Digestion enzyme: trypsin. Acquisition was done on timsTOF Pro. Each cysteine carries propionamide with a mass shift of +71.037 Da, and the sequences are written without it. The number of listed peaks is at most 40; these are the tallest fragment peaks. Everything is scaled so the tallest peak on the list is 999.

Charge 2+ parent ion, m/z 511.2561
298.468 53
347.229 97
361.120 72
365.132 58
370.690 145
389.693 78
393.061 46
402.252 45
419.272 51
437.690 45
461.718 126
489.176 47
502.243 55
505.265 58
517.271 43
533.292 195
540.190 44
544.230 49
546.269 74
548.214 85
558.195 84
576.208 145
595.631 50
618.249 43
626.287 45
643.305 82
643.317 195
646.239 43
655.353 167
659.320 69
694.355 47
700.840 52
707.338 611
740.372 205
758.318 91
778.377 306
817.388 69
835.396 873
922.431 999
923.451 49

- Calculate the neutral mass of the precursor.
  1020.498 Da. Working: subtract the proton mass 1.00728 from the m/z, then multiply by 2.

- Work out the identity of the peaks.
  {"347.229": "y3", "361.120": "internal-ACD", "389.693": "y7^2", "461.718": "y9^2", "502.243": "precursor-H2O^2", "533.292": "y5", "707.338": "y6", "778.377": "y7", "817.388": "y8-H2O", "835.396": "y8", "922.431": "y9"}

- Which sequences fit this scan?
  VSGACDASIK (prob. 99%)

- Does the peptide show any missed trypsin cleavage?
  No missed sites.